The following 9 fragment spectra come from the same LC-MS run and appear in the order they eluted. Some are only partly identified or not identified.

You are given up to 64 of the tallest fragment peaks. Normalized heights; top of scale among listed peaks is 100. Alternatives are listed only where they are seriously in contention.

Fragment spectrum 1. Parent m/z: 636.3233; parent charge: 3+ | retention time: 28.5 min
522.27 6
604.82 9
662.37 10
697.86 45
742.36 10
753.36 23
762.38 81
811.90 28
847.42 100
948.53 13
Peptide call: NVAVEGEEMK(+57.02)TTESVVK
How sure: 35%
Runners-up: none
Annotation: y6 at 662.37, y8 at 948.53, y10++ at 604.82, y12++ at 697.86, y13++ at 762.38, y14++ at 811.90, y15++ at 847.42, y13-H2O++ at 753.36

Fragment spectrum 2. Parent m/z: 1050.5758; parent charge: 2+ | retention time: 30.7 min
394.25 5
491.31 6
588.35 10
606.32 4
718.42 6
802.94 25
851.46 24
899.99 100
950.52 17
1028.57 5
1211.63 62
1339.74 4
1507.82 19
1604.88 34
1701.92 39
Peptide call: TVTPPPPAKPPSPDITITDR
How sure: 90%
Runners-up: none
Modified residues: none
Explained intensity: 96%
Order not fixed by the main ion series: T1-V2, P7-A8, P10-D14, I15-R20
Annotation: y6 at 718.42, y11 at 1211.63, y11++ at 606.32, y12 at 1339.74, y14 at 1507.82, y15 at 1604.88, y15++ at 802.94, y16 at 1701.92, y16++ at 851.46, y17++ at 899.99, y18++ at 950.52, internal PPPPAK at 588.35

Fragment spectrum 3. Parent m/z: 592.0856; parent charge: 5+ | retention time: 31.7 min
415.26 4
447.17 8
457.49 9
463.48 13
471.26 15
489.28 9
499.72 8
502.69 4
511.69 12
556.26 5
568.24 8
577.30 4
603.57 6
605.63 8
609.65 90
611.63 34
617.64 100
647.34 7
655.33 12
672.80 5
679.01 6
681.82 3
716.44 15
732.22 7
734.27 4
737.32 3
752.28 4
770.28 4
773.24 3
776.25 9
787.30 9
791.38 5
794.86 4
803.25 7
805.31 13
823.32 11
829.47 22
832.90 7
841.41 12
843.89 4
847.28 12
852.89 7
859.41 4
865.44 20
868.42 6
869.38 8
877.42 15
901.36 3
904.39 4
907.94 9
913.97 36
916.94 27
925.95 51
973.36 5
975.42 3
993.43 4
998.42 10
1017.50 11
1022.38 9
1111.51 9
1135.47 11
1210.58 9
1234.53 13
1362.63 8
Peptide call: GGSTGYDNAVALPAGGRGDEEELVKENVK with an aluminium ion in place of three protons (+23.958 Da) (unlocalised)
How sure: 40%
Runners-up: none
Annotation: y6 at 716.44, y7++ at 415.26, y16++ at 877.42, y17++ at 925.95, y17+++ at 617.64, y18+++ at 655.33, y19+++ at 679.01, b8 at 752.28, b9 at 823.32, b11 at 993.43, y4-H2O at 471.26, y15-H2O++ at 832.90, y16-H2O++ at 868.42, y17-H2O++ at 916.94, b8-H2O at 734.27, b9-H2O at 805.31, b11-H2O at 975.42

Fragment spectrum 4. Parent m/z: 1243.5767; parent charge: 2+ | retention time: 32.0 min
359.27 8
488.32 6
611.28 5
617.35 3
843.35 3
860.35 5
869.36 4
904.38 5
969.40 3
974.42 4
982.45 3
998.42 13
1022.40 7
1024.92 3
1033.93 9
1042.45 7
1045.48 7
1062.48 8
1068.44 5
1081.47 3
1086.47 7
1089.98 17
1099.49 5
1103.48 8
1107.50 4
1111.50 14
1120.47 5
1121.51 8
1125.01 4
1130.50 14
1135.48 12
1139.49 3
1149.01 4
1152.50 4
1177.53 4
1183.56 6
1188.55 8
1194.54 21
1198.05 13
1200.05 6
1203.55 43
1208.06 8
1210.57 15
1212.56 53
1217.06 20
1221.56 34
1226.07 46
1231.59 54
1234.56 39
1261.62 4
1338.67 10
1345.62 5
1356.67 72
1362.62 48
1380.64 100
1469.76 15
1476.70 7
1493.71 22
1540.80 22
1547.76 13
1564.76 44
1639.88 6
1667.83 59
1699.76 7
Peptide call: GGSTGYDNAVALPAGGRGDEEELVK plus an aluminium ion in place of three protons (+23.958 Da), site not determined
How sure: 40%
Runners-up: none
Annotation: y3 at 359.27, y4 at 488.32, y5 at 617.35, y11 at 1212.56, y13 at 1380.64, y14 at 1493.71, y15 at 1564.76, b13 at 1203.55, y9-NH3 at 1081.47, y11-H2O at 1194.54, y13-H2O at 1362.62, y14-NH3 at 1476.70, y15-NH3 at 1547.76, y23-H2O++ at 1177.53, b10-H2O at 904.38, precursor-H2O++ at 1234.56

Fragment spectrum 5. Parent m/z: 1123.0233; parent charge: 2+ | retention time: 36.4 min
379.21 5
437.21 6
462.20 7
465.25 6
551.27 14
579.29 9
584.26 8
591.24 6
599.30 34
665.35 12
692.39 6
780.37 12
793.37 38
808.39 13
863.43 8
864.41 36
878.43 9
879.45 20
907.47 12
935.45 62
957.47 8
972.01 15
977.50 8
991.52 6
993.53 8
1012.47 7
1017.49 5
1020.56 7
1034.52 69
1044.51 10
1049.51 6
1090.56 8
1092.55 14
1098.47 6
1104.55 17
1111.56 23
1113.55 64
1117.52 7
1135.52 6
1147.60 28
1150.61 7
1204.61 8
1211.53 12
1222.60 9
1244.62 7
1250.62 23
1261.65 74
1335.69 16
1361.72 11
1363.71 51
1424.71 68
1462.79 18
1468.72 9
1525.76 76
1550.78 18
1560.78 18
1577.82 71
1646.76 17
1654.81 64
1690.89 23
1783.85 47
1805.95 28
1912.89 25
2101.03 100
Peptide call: FGQEEETYNIVAAH(+57.02)GYFGR
How sure: 75%
Runners-up: none
Annotation: y3 at 379.21, y5 at 599.30, y6 at 793.37, y7 at 864.41, y8 at 935.45, y9 at 1034.52, y10 at 1147.60, y11 at 1261.65, y12 at 1424.71, y13 at 1525.76, y14 at 1654.81, y15 at 1783.85, y16 at 1912.89, b4 at 462.20, b5 at 591.24, b10 at 1211.53, b14 at 1646.76, y9-NH3 at 1017.49, y11-NH3 at 1244.62, y17-NH3++ at 1012.47

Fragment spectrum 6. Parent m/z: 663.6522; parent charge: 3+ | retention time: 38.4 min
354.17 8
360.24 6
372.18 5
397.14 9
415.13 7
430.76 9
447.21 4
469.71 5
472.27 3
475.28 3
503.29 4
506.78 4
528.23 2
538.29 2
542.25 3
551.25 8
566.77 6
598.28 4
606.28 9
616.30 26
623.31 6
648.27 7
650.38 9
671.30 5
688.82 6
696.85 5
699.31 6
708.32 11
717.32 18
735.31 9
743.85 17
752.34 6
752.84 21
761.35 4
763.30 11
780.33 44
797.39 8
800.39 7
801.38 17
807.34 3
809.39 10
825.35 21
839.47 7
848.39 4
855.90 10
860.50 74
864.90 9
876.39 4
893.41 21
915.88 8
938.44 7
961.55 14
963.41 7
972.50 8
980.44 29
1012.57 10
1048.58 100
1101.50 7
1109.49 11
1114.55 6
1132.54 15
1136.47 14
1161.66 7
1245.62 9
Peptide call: ELELAGFQYLGGPDDGKR, carrying an aluminium ion in place of three protons (+23.958 Da) at an undetermined site
How sure: 40%
Runners-up: none
Annotation: y3 at 360.24, y8 at 825.35, y9 at 938.44, y9++ at 469.71, y10 at 1101.50, y10++ at 551.25, y12++ at 688.82, y13++ at 717.32, y14++ at 752.84, y15++ at 809.39, b3 at 372.18, y8-H2O at 807.34, y10-H2O++ at 542.25, y11-H2O++ at 606.28, y13-H2O++ at 708.32, y14-H2O++ at 743.85, y15-H2O++ at 800.39, y16-H2O++ at 864.90, b3-H2O at 354.17, b5-H2O at 538.29

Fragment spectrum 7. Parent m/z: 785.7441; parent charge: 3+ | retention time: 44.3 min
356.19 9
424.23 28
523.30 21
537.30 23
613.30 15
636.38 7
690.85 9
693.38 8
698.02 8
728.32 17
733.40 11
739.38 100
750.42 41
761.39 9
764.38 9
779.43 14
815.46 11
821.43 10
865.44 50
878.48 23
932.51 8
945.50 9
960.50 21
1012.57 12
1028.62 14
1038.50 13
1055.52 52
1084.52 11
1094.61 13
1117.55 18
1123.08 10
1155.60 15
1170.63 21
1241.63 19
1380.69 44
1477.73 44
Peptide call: IFYVLNQPPEVW(+3.99)DGGVGFVSK
How sure: 40%
Runners-up: none
Annotation: y5 at 537.30, y7 at 693.38, y9 at 865.44, y10 at 1055.52, y13 at 1380.69, y13++ at 690.85, y14 at 1477.73, y14++ at 739.38, b4 at 523.30, b5 at 636.38, b6 at 750.42, b7 at 878.48, y10-NH3 at 1038.50, b6-NH3 at 733.40, internal LNQ at 356.19, internal PPEVW(+3.99) at 613.30, internal PPEVW(+3.99)D at 728.32

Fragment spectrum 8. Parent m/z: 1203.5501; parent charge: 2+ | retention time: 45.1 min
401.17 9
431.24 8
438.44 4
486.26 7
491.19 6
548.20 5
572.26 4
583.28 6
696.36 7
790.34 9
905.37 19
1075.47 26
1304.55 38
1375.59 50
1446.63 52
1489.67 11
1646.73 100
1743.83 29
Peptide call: GIDDIM(+15.99)VSLAANDGIDW(+31.99)FDYK
How sure: 40%
Runners-up: none
Annotation: y4 at 572.26, y5 at 790.34, y6 at 905.37, y8 at 1075.47, y10 at 1304.55, y11 at 1375.59, y12 at 1446.63, y14 at 1646.73, b4 at 401.17, b7-CH4SO at 696.36

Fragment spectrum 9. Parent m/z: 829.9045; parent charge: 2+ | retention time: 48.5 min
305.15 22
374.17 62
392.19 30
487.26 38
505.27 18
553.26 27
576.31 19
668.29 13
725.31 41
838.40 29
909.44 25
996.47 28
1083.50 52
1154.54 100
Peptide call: (+27.99)-LYSIASSAIGDFGDSK
How sure: 90%
Runners-up: none
Modified residues: formylation on the N-terminus
Explained intensity: 94%
Order not fixed by the main ion series: L1-Y2, S3-I4, F12-K16
Annotation: y5 at 553.26, y6 at 668.29, y7 at 725.31, y8 at 838.40, y9 at 909.44, y10 at 996.47, y11 at 1083.50, y12 at 1154.54, b2 at 305.15, b4 at 505.27, b5 at 576.31, b3-H2O at 374.17, b4-H2O at 487.26

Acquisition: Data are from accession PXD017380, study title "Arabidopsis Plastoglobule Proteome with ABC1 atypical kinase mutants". The biological source of the sample is Arabidopsis thaliana. The proteins had been digested by trypsin. Instrument = Q Exactive.